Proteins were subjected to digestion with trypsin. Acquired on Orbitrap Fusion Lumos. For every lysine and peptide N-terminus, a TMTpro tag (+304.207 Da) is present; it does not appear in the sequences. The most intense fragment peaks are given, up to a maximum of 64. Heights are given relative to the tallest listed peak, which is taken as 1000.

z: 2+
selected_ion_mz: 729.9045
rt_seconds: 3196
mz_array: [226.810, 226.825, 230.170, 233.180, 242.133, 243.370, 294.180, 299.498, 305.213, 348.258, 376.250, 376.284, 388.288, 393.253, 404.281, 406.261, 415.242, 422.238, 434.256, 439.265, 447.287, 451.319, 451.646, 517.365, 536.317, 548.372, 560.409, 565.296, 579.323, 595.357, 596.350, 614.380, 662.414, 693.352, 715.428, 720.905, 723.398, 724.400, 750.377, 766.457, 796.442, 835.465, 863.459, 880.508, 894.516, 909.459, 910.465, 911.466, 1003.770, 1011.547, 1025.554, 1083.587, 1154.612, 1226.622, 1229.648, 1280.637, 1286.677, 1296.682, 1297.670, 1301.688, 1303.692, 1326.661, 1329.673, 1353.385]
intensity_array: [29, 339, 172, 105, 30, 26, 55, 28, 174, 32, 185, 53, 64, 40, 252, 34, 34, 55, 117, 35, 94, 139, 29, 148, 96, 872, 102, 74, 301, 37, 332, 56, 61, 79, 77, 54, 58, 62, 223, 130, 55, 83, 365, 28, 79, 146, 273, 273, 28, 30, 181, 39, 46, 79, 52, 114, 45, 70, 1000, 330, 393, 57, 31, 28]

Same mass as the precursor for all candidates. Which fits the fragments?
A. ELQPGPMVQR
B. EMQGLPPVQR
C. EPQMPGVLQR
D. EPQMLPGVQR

B (EMQGLPPVQR).

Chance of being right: 98%
Annotation: int. PPV at 294.180; intact tag at 305.213; a1 at 406.261; int. PPVQ at 422.238; b1 at 434.256; b2 at 565.296; y5-NH3 at 579.323; y5 at 596.350; b3 at 693.352; p-H2O++ at 720.905; b4 at 750.377; y7 at 766.457; a5 at 835.465; b5 at 863.459; y8 at 894.516; y9 at 1025.554